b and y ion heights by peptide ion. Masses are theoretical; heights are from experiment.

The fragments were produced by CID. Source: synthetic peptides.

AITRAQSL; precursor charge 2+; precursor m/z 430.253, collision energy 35
675.378 ... 100 "y6"; 641.373 ... 69 "b6"; 219.134 ... 46 "y2";
364.706 ... 37 "b7++"; 185.128 ... 27 "b2"; 728.405 ... 22 "b7";
513.314 ... 10 "b5"; 347.193 ... 9 "y3"; 132.102 ... 8 "y1";
442.277 ... 8 "b4"; 394.735 ... 7 "y7++"; 574.331 ... 7 "y5";
418.230 ... 6 "y4"; 286.176 ... 4 "b3"; 321.190 ... 2 "b6++";
338.193 ... 2 "y6++"

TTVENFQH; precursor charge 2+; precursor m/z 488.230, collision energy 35
773.358 ... 100 "y6"; 674.289 ... 54 "y5"; 387.182 ... 44 "y6++";
203.103 ... 38 "b2"; 284.135 ... 35 "y2"; 302.171 ... 31 "b3";
545.247 ... 28 "y4"; 431.214 ... 23 "b4"; 437.706 ... 11 "y7++";
692.325 ... 6 "b6"; 156.077 ... 4 "y1"; 820.384 ... 3 "b7";
337.648 ... 2 "y5++"; 874.405 ... 2 "y7"

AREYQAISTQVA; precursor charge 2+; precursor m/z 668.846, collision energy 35
624.323 ... 100 "b11++"; 832.431 ... 66 "b7"; 574.788 ... 21 "b10++";
505.262 ... 18 "y5"; 416.719 ... 17 "b7++"; 1148.569 ... 9 "b10";
317.182 ... 8 "y3"; 648.310 ... 7 "b5"; 919.463 ... 7 "b8";
719.347 ... 6 "b6"; 1020.511 ... 6 "b9"; 618.346 ... 4 "y6";
689.383 ... 4 "y7"; 418.230 ... 3 "y4"; 520.251 ... 2 "b4";
633.328 ... 1 "y11++"; 817.441 ... 1 "y8"

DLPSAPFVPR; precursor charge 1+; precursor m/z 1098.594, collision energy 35
983.567 ... 100 "y9"; 870.483 ... 8 "y8"; 615.361 ... 3 "y5";
581.293 ... 2 "b6"; 686.398 ... 2 "y6"; 827.430 ... 2 "b8";
773.430 ... 1 "y7"

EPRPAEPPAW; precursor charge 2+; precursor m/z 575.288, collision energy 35
470.240 ... 100 "y4"; 680.336 ... 31 "b6"; 945.479 ... 9 "b9";
205.097 ... 7 "y1"; 551.294 ... 5 "b5"; 373.187 ... 4 "y3";
437.725 ... 3 "b8++"; 473.243 ... 3 "b9++"; 767.372 ... 3 "y7";
599.282 ... 2 "y5"; 777.389 ... 2 "b7"; 510.767 ... 1 "y9++"